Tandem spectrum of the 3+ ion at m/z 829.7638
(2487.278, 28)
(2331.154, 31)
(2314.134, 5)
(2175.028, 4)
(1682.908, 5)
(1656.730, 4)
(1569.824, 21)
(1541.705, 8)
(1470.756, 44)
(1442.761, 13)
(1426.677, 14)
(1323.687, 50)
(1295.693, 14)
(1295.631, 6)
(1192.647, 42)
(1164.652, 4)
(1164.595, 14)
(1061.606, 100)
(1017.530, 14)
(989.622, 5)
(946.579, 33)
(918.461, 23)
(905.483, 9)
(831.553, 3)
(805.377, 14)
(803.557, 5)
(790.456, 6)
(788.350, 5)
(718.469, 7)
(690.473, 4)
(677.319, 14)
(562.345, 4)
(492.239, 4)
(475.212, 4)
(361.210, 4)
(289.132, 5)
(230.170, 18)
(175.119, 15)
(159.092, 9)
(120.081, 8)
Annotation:
120.08  imm F
159.09  imm W
175.12  y1
230.17  whole tag
289.13  y2-NH3
361.21  b1
475.21  y3-NH3
492.24  y3
677.32  y5
690.47  a2
718.47  b2
788.35  y6-NH3
803.56  a3
805.38  y6
831.55  b3
918.46  y7
946.58  b4
1017.53  y8
1061.61  b5
1164.60  y9
1164.65  a6
1192.65  b6
1295.63  y10
1295.69  a7
1323.69  b7
1426.68  y11
1442.76  a8
1470.76  b8
1541.71  y12
1569.82  b9
1656.73  y13
1682.91  b10
2487.28  precursor
Peptide: (tmt)-MK(tmt)IDDMMFVLQGQWMR
Chance of being right: 99%
Runners-up: none
Elemental formula: C105[13C]8H181N25[15N]2O27S4
Calculated mass: 2486.2712 Da
Share of listed intensity explained: 90%
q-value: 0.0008
Source protein: Cytochrome b-c1 complex subunit 1, mitochondrial (UQCRC1, P31930)
Taxon: Homo sapiens
Measured neutral mass: 2486.270 Da
Residues whose order the peaks leave open: G12-Q13, W14-M15

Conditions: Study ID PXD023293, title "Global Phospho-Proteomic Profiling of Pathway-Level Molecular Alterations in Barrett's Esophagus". This sample is of Homo sapiens origin. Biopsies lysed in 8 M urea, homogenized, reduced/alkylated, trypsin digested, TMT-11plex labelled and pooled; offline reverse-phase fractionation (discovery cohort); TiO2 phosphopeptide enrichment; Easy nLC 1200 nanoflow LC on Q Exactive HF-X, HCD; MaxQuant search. Experimental condition: material: esophageal biopsy; multiplexed: Barrett's esophagus, paired adjacent normal and non-Barrett's control biopsies. Proteins were subjected to digestion with trypsin. The peptides were measured on Q Exactive HF-X. Peaks come from MaxQuant's processed lists, in which most multiply charged fragments are given as 1+.